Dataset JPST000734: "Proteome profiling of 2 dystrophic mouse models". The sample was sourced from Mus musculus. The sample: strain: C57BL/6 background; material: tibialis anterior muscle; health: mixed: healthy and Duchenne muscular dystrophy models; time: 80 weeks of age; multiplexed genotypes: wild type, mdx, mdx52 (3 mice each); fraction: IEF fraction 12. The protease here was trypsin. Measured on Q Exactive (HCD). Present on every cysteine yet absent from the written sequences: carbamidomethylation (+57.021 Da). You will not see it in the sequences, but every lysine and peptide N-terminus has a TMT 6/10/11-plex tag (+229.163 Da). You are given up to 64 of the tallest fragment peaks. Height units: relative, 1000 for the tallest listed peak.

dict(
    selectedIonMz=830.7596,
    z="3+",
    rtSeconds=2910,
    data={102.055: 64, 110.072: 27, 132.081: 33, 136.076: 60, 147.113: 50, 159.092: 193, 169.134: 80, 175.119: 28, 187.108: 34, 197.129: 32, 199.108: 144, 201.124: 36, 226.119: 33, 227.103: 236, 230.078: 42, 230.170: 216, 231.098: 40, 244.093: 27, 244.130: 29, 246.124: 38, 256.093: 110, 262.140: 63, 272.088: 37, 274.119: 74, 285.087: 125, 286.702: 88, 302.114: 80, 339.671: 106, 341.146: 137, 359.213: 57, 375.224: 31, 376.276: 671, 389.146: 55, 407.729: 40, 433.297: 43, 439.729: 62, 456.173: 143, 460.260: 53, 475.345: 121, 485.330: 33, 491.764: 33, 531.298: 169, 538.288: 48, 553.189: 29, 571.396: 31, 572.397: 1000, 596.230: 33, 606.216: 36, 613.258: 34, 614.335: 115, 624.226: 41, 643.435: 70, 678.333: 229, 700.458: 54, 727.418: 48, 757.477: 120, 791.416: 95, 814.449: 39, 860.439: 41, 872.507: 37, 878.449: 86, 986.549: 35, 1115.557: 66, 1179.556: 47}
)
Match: ETAM(+15.99)LSWDVPENDGGAPVK
Conf.: confident, 99%
Elemental formula: C103[13C]8H174N24[15N]2O36S
Precursor error: +2.2 ppm
Explained intensity: 80%
Source protein: Titin (Ttn, A2ASS6)
Protein positions: 28081-28099
Taxon: Mus musculus
Measured neutral mass: 2489.257 Da
Residues the ladder does not order: W7-D8, V9-E11
Annotated peaks: y1 (376.276), y2 (475.345), y3 (572.397), y3++ (286.702), y4 (643.435), y5 (700.458), y6 (757.477), y7 (872.507), y8 (986.549), b1 (359.213), b2 (460.260), b3 (531.298), b4 (678.333), b5 (791.416), b6 (878.449), b8 (1179.556), b4-CH4SO (614.335), b5-CH4SO (727.418), b6-CH4SO (814.449), b6-H2O (860.439), b8-CH4SO (1115.557), internal-VP-CO (169.134), internal-VP (197.129), internal-PE-CO (199.108), internal-LS (201.124), internal-GAP (226.119), internal-PE (227.103), internal-ND (230.078), internal-EN (244.093), internal-SW-CO (246.124), internal-SW (274.119), internal-WD (302.114), internal-PEN (341.146), internal-SWD (389.146), internal-PEND (456.173), imm. E (102.055), imm. W (159.092), intact tag (230.170)